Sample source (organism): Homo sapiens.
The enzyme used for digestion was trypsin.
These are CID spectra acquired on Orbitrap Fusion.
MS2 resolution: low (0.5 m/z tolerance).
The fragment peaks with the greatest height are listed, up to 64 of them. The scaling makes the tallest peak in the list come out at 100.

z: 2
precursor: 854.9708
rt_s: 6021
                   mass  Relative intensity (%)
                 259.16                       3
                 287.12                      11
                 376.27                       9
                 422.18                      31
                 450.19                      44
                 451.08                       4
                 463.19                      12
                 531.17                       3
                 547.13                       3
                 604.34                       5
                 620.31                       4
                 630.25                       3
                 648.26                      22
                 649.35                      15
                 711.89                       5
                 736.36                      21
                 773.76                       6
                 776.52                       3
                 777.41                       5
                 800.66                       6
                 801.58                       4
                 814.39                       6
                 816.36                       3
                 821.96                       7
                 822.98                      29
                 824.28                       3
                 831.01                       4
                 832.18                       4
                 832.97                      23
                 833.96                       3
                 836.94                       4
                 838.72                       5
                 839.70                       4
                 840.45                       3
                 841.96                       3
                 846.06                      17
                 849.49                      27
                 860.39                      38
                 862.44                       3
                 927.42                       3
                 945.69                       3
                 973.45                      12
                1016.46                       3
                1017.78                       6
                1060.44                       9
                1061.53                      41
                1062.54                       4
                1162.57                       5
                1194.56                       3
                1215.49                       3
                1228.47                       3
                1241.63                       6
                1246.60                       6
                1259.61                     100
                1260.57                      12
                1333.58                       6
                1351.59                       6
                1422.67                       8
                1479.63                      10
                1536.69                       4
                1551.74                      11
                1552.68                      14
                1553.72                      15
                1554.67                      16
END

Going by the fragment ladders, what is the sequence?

Given a precursor m/z of 854.9708 and a charge of 2+, the neutral mass equals 1707.927 Da.

Reading the y ions from the C-terminus, with water plus a proton (19.018) as the start:
y1 376.27: +357.25 = K(+229.16)
y2 463.19: +86.92 = S
y3 649.35: +186.16 = W
y4 736.36: +87.01 = S
y5 849.49: +113.13 = L/I
y7 1061.53: +212.04 = a gap consistent with D + P, or L/I + V
y8 1162.57: +101.04 = T
y9 1259.61: +97.04 = P
y10 1422.67: +163.06 = Y
The last y ion falls 286.26 short of MH+, which corresponds to G with the terminal +229.16

With a proton (1.007) as the starting point, the b ladder from the N-terminus reads:
b1 287.12: +286.11 = G with the terminal +229.16
b2 450.19: +163.07 = Y
b3 547.13: +96.94 = P
b4 648.26: +101.13 = T
b6 860.39: +212.13 = a gap consistent with D + P, or L/I + V
b7 973.45: +113.06 = L/I
b8 1060.44: +86.99 = S
b9 1246.60: +186.16 = W
b10 1333.58: +86.98 = S
The last b ion falls 357.34 short of MH+ minus water, which corresponds to K(+229.16)

These steps get as far as (tmt)-GYPT{212.13}LSWSK(tmt), leaving the gaps open. I and L are not distinguished.

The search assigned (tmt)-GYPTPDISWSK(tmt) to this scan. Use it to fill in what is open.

PD weighs 212.080, for the gap of 212.13.
The peptide's calculated mass is 1707.924 Da.

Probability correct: 0.99
Peak labels: 259.16 (a1) | 287.12 (b1) | 376.27 (y1) | 422.18 (a2) | 450.19 (b2) | 451.08 (b2 isotope) | 463.19 (y2) | 547.13 (b3) | 620.31 (a4) | 648.26 (b4) | 649.35 (y3) | 711.89 (y10^2) | 736.36 (y4) | 846.06 (precursor-H2O^2) | 849.49 (y5) | 860.39 (b6) | 973.45 (b7) | 1060.44 (b8) | 1061.53 (y7) | 1062.54 (y7 isotope) | 1162.57 (y8) | 1228.47 (b9-H2O) | 1241.63 (y9-H2O) | 1246.60 (b9) | 1259.61 (y9) | 1260.57 (y9 isotope) | 1333.58 (b10) | 1422.67 (y10)